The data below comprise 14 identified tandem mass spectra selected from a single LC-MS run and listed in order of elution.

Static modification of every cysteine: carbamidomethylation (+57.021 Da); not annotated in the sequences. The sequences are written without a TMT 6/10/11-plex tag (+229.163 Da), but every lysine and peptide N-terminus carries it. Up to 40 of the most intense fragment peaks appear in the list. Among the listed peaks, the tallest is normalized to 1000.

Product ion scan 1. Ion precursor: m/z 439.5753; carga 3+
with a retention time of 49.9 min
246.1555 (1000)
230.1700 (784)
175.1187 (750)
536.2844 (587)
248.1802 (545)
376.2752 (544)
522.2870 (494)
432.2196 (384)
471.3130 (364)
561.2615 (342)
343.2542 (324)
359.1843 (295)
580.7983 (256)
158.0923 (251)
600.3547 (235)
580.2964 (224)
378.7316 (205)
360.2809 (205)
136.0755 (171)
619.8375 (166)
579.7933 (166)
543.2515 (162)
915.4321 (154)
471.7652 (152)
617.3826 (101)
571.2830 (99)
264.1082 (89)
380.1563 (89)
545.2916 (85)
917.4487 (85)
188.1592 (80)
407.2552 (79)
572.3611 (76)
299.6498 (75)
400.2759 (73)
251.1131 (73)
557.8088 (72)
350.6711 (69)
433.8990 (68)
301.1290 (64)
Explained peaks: 158.0923 (y1-NH3), 175.1187 (y1), 230.1700 (cleaved tag), 246.1555 (y2), 343.2542 (b1), 350.6711 (y6-NH3^2), 359.1843 (y6^2), 378.7316 (b4^2), 432.2196 (y4), 433.8990 (precursor-NH3^3), 471.3130 (b2), 471.7652 (b6^2), 536.2844 (b7^2), 543.2515 (y5-H2O), 561.2615 (y5), 572.3611 (a3), 600.3547 (b3)
Call: LQEREGEAR
Estimated confidence: 0.99

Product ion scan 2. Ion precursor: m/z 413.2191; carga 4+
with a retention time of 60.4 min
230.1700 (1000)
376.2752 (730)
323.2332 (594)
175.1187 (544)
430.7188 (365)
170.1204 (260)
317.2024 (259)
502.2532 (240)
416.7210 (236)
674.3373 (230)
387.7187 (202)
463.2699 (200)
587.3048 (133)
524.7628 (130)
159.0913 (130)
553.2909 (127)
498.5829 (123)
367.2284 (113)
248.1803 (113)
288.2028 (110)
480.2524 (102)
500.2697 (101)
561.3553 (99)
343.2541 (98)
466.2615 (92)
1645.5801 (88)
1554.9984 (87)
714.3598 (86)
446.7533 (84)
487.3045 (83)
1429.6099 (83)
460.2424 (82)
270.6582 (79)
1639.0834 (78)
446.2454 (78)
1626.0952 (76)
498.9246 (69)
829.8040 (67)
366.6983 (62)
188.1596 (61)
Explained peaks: 159.0913 (Imm-W), 175.1187 (y1), 230.1700 (cleaved tag), 317.2024 (b1), 430.7188 (b5^2), 446.2454 (b2), 460.2424 (y7^2), 480.2524 (b6^2), 500.2697 (y3-NH3), 524.7628 (y8^2), 587.3048 (y4-NH3), 674.3373 (y5-NH3), 714.3598 (b4-NH3)
Call: SEREEVSSWRR
Estimated confidence: 0.99

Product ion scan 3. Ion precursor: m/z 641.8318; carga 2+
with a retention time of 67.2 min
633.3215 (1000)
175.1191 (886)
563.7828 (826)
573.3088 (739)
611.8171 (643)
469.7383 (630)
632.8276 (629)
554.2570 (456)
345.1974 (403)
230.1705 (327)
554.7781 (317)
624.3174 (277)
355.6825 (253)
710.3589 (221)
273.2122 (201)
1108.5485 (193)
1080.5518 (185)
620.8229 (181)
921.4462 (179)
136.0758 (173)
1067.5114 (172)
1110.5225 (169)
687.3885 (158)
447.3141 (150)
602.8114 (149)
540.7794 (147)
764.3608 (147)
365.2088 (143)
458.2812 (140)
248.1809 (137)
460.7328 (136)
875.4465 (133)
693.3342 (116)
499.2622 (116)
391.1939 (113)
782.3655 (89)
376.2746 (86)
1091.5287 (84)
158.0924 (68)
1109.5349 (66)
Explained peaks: 136.0758 (Imm-Y), 158.0924 (y1-NH3), 175.1191 (y1), 230.1705 (cleaved tag), 345.1974 (b1), 355.6825 (y5^2), 365.2088 (b4^2), 391.1939 (y3), 458.2812 (b2), 460.7328 (y7-H2O^2), 469.7383 (y7^2), 554.2570 (y4), 554.7781 (b7^2), 573.3088 (b3), 632.8276 (precursor-H2O^2), 633.3215 (precursor-NH3^2), 693.3342 (y5-NH3), 710.3589 (y5), 875.4465 (b5-NH3), 921.4462 (y7-NH3), 1080.5518 (a7), 1091.5287 (b7-NH3), 1108.5485 (b7)
Call: DLDRYSER
Estimated confidence: 0.98

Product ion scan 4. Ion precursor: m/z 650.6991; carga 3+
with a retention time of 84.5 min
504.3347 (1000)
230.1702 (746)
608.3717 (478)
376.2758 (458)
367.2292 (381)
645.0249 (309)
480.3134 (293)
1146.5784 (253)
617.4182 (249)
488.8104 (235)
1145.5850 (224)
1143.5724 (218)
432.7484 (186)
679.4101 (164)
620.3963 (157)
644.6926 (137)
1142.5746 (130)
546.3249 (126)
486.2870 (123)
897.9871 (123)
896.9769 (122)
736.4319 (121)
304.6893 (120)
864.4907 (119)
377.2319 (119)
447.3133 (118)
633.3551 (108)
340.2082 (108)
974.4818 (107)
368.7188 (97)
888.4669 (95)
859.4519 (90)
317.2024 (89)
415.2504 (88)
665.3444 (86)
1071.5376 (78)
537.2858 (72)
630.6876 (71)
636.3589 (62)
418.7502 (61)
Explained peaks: 230.1702 (cleaved tag), 317.2024 (b1), 376.2758 (y1), 488.8104 (y6^2), 546.3249 (y7^2), 620.3963 (y3), 644.6926 (precursor-H2O^3), 645.0249 (precursor-NH3^3), 859.4519 (b6), 974.4818 (b7)
Call: SAAREDDSIRPFK
Estimated confidence: 0.90

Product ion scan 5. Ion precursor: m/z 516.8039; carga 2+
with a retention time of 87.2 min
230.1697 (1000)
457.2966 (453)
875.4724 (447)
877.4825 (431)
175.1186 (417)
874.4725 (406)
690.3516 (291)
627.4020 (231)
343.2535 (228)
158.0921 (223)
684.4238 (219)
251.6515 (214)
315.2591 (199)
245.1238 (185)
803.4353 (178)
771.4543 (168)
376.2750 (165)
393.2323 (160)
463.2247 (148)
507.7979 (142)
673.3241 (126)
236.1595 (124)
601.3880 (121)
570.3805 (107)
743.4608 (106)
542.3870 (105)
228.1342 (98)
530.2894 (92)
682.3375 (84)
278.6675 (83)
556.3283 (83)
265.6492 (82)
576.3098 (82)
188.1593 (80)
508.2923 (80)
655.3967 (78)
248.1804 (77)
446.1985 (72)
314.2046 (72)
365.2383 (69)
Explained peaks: 158.0921 (y1-NH3), 175.1186 (y1), 228.1342 (internal-NL), 230.1697 (cleaved tag), 245.1238 (y2-NH3), 315.2591 (a1), 343.2535 (b1), 446.1985 (y5-NH3), 457.2966 (b2), 463.2247 (y5), 507.7979 (precursor-H2O^2), 508.2923 (precursor-NH3^2), 542.3870 (a3), 570.3805 (b3), 576.3098 (y6), 627.4020 (b4), 673.3241 (y7-NH3), 684.4238 (b5), 690.3516 (y7), 743.4608 (a6), 771.4543 (b6)
Call: LNLGGSSR
Estimated confidence: 0.99

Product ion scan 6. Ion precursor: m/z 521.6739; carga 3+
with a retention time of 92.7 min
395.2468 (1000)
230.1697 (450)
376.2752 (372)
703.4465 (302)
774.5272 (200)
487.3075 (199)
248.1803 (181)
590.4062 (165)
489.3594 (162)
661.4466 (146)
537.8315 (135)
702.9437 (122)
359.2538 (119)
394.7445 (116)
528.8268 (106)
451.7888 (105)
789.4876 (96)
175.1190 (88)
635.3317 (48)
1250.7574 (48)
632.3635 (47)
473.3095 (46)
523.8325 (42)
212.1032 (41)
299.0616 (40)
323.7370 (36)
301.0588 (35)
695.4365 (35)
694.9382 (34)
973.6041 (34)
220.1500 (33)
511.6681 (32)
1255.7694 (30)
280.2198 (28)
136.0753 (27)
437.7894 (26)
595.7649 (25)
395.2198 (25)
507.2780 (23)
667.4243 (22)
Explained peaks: 230.1697 (cleaved tag), 376.2752 (y1), 395.2468 (b3^2), 451.7888 (b4^2), 487.3075 (b5^2), 489.3594 (y2), 528.8268 (b6-H2O^2), 537.8315 (b6^2), 590.4062 (y3), 661.4466 (y4), 774.5272 (y5), 789.4876 (b3), 973.6041 (b5)
Call: KSDIATIK
Estimated confidence: 0.99

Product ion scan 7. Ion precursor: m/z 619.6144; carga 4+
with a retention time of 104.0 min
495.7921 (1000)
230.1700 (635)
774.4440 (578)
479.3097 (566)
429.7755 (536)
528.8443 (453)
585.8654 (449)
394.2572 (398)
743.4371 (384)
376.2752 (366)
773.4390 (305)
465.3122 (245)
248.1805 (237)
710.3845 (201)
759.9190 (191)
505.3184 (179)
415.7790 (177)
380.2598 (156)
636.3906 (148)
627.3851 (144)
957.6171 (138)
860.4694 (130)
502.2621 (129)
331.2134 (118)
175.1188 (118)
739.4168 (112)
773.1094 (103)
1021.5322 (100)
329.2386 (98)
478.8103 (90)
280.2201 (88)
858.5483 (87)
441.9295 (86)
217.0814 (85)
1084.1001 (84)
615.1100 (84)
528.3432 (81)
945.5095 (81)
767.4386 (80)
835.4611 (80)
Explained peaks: 217.0814 (internal-SE), 230.1700 (cleaved tag), 331.2134 (y3^2), 376.2752 (y1), 394.2572 (b3^2), 429.7755 (b4^2), 479.3097 (b5^2), 495.7921 (y6^2), 505.3184 (y2), 528.8443 (b6^2), 585.8654 (b7^2), 615.1100 (precursor-H2O^4), 627.3851 (b8-H2O^2), 636.3906 (b8^2), 710.3845 (y10^2), 743.4371 (b10^2), 759.9190 (y11^2), 773.4390 (y4-NH3), 858.5483 (b4), 860.4694 (y5-NH3), 957.6171 (b5)
Call: KAEAVVNTVDISEREK
Estimated confidence: 0.99

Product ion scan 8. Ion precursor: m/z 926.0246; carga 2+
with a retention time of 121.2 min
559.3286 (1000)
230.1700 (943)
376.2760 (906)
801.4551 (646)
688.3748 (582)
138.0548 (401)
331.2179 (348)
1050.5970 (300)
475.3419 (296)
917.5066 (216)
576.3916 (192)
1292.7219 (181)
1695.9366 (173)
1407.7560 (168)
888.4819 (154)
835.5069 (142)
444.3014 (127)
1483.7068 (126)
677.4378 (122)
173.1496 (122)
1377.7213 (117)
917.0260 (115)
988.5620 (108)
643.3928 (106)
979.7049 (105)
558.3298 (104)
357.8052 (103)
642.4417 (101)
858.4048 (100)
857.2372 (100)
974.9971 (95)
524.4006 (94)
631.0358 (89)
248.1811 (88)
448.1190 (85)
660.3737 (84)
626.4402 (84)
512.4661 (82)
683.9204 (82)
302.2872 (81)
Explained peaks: 230.1700 (cleaved tag), 331.2179 (b1), 376.2760 (y1), 444.3014 (b2), 475.3419 (y2), 559.3286 (b3), 576.3916 (y3), 660.3737 (a4), 677.4378 (y4), 688.3748 (b4), 801.4551 (b5), 835.5069 (y6), 888.4819 (b6), 917.0260 (precursor-H2O^2), 917.5066 (precursor-NH3^2), 1050.5970 (y8), 1292.7219 (y10), 1407.7560 (y11)
Call: TLDELSQGTTTVK
Estimated confidence: 0.99

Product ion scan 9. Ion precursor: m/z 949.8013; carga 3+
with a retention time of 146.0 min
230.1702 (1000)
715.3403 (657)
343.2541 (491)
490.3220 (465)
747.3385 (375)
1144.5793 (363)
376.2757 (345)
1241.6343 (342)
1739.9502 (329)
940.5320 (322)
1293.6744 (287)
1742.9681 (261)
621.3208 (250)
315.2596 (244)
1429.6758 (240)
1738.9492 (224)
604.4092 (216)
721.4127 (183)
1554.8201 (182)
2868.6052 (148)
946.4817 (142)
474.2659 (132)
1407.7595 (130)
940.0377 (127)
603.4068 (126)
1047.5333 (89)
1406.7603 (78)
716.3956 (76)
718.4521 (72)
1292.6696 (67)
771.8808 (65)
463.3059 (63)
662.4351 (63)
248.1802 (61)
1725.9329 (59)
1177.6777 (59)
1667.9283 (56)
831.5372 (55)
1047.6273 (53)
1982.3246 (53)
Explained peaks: 230.1702 (cleaved tag), 474.2659 (y4), 621.3208 (y11^2), 716.3956 (y6), 747.3385 (b10^2), 946.4817 (y8), 1047.5333 (y9), 1144.5793 (y10), 1241.6343 (y11), 1429.6758 (b10-CH4SO)
Call: RWM[Oxidation]EACLGEDLPPTTELEEGLR
Estimated confidence: 0.90

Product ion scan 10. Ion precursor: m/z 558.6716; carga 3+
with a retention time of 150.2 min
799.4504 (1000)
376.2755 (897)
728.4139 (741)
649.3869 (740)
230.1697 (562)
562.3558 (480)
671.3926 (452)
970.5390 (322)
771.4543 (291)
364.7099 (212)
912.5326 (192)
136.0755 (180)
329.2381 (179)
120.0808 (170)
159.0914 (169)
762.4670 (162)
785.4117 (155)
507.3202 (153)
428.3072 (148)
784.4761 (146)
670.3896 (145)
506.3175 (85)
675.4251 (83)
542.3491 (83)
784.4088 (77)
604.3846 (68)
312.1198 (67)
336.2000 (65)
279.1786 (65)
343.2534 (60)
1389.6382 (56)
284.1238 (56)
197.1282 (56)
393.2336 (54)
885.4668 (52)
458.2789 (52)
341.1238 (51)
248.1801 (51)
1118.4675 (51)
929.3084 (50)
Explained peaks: 159.0914 (Imm-W), 230.1697 (cleaved tag), 329.2381 (b1), 376.2755 (y1), 428.3072 (b2), 562.3558 (y2), 649.3869 (y3), 671.3926 (b4), 728.4139 (b5), 762.4670 (y4), 771.4543 (a6), 799.4504 (b6), 912.5326 (b7)
Call: VVENGALLSWK
Estimated confidence: 0.99

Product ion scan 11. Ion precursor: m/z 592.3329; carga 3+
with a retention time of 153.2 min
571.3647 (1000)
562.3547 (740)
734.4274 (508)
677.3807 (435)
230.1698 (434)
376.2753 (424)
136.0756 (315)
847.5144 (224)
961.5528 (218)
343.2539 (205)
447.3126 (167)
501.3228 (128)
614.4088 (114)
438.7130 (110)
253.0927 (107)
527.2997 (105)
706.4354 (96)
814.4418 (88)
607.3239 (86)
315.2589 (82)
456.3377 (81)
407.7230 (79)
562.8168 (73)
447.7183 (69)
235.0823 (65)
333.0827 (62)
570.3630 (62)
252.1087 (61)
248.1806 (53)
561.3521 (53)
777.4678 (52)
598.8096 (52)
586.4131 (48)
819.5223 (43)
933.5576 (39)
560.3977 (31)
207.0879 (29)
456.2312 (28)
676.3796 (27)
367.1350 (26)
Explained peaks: 136.0756 (Imm-Y), 230.1698 (cleaved tag), 252.1087 (internal-NH), 253.0927 (internal-HD), 315.2589 (a1), 343.2539 (b1), 367.1350 (internal-NHD), 376.2753 (y1), 407.7230 (y4^2), 456.2312 (y5-NH3^2), 456.3377 (b2), 562.3547 (y2), 571.3647 (b3), 598.8096 (b8-NH3^2), 607.3239 (b8^2), 677.3807 (y3), 706.4354 (a4), 734.4274 (b4), 814.4418 (y4), 819.5223 (a5), 847.5144 (b5), 933.5576 (a6), 961.5528 (b6)
Call: LLDYLNHDWK
Estimated confidence: 0.99

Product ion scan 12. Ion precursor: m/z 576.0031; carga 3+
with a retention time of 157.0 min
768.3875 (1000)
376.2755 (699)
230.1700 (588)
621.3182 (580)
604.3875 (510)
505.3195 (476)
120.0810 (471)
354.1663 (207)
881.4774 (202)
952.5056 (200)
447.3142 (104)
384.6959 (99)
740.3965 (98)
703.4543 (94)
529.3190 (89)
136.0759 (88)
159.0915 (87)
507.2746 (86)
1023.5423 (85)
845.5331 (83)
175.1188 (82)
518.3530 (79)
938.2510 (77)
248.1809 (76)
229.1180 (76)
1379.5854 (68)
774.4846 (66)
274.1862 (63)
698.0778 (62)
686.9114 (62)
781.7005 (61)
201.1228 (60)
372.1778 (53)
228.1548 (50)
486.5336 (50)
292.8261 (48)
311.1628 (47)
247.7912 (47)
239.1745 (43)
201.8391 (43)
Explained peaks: 120.0810 (Imm-F), 136.0759 (Imm-Y), 201.1228 (internal-VE-CO), 229.1180 (internal-VE), 230.1700 (cleaved tag), 376.2755 (y1), 505.3195 (y2), 507.2746 (b2), 604.3875 (y3), 621.3182 (b3), 703.4543 (y4), 740.3965 (a4), 768.3875 (b4), 774.4846 (y5), 845.5331 (y6), 881.4774 (b5), 952.5056 (b6), 1023.5423 (b7)
Call: NYNFIAAVVEK
Estimated confidence: 0.99

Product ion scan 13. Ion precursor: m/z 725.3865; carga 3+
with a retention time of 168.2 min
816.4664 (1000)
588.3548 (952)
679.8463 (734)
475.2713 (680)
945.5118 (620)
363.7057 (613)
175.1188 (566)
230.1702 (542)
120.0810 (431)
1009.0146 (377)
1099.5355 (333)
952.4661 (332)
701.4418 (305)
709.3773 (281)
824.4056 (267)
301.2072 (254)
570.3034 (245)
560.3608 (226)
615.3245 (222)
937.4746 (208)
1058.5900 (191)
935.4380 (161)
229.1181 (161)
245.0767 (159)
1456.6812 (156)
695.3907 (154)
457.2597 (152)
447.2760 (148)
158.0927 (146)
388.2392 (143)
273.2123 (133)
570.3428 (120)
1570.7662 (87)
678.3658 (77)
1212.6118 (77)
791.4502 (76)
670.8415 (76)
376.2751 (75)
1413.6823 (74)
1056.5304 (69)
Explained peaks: 120.0810 (Imm-F), 158.0927 (y1-NH3), 175.1188 (y1), 229.1181 (internal-ID), 230.1702 (cleaved tag), 245.0767 (internal-DE), 273.2123 (a1), 301.2072 (b1), 363.7057 (y5^2), 388.2392 (b2), 447.2760 (a3), 457.2597 (b3-H2O), 475.2713 (b3), 560.3608 (a4), 570.3034 (y4), 570.3428 (b4-H2O), 588.3548 (b4), 615.3245 (y9^2), 670.8415 (y10-H2O^2), 679.8463 (y10^2), 701.4418 (b5), 709.3773 (y5-NH3), 816.4664 (b6), 824.4056 (y6-NH3), 937.4746 (y15^2), 945.5118 (b7), 952.4661 (y7-NH3), 1058.5900 (b8), 1099.5355 (y8-NH3), 1212.6118 (y9-NH3), 1456.6812 (y11-NH3)
Call: ASSIIDELFQDRFFTR
Estimated confidence: 0.99

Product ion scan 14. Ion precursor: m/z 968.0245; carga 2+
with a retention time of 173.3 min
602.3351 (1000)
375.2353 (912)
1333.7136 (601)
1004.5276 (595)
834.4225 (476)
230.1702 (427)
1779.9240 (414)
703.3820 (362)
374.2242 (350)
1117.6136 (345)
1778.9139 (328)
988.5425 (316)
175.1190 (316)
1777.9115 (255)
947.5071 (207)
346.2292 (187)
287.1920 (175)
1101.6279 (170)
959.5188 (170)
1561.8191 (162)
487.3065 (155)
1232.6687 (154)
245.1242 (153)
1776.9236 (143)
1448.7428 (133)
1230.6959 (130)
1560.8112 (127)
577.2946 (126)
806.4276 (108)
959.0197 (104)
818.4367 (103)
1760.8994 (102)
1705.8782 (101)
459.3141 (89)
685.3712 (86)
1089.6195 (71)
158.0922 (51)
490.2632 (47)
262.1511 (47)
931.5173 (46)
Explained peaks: 158.0922 (y1-NH3), 175.1190 (y1), 230.1702 (cleaved tag), 245.1242 (y2-NH3), 262.1511 (y2), 287.1920 (b1), 346.2292 (a2), 374.2242 (b2), 375.2353 (y3), 459.3141 (a3), 487.3065 (b3), 490.2632 (y4), 577.2946 (y5), 602.3351 (b4), 685.3712 (b5-H2O), 703.3820 (b5), 806.4276 (a6), 818.4367 (y7), 834.4225 (b6), 931.5173 (y8), 947.5071 (b7), 959.0197 (precursor-H2O^2), 959.5188 (precursor-NH3^2), 988.5425 (y9), 1004.5276 (b8), 1089.6195 (a9), 1101.6279 (y10), 1117.6136 (b9), 1230.6959 (b10), 1232.6687 (y11), 1333.7136 (y12), 1448.7428 (y13), 1560.8112 (b13), 1561.8191 (y14)
Call: GSLDTMLGLLQSDLSR
Estimated confidence: 0.99

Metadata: The sample derives from Homo sapiens. Sample conditions: material: lung tissue; clinical group: never-smoker lung adenocarcinoma without EGFR or ALK alteration; extract: tryptic peptides, high-pH reversed-phase fraction, global proteome; fraction: 12. The proteins had been digested by trypsin. Instrument = Q Exactive; fragmentation = HCD.